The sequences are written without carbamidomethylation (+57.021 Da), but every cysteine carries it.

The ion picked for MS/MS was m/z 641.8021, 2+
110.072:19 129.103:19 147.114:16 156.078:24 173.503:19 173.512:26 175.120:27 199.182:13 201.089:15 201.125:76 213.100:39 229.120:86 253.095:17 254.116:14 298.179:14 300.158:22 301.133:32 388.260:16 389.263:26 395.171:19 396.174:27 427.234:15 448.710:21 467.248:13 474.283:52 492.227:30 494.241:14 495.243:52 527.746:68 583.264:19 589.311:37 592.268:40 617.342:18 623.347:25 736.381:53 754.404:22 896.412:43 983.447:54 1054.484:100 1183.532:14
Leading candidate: VEASCFDGNKR, probability 99%
Modified residues: only the fixed ones
Calculated monoisotopic mass: 1281.5772 Da
Precursor mass error: +9.7 ppm
Explained intensity: 60%
Bond coverage: 8 of 10
Protein: Eukaryotic translation initiation factor 1A (TIF11, P38912)
Species: Saccharomyces cerevisiae
Assigned peaks:
110.072 19 ?
129.103 19 ?
147.114 16 ?
156.078 24 ?
173.503 19 ?
173.512 26 ?
175.120 27 y1
199.182 13 ?
201.089 15 EA internal
201.125 76 a2
213.100 39 ?
229.120 86 b2
253.095 17 ?
254.116 14 ?
298.179 14 ?
300.158 22 b3
301.133 32 ?
388.260 16 ?
389.263 26 ?
395.171 19 ?
396.174 27 ?
427.234 15 ?
448.710 21 y7^2
467.248 13 ?
474.283 52 y4
492.227 30 y8^2
494.241 14 ?
495.243 52 ?
527.746 68 y9^2
583.264 19 y10-H2O^2
589.311 37 y5
592.268 40 y10^2
617.342 18 ?
623.347 25 ?
736.381 53 y6
754.404 22 ?
896.412 43 y7
983.447 54 y8
1054.484 100 y9
1183.532 14 y10

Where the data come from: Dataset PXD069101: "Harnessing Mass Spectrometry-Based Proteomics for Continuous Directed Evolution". Sample source (organism): Saccharomyces cerevisiae. The sample: method: nano C18 LC, Orbitrap Fusion DDA, label-free. Proteins were subjected to digestion with trypsin. The spectra were recorded with HCD fragmentation.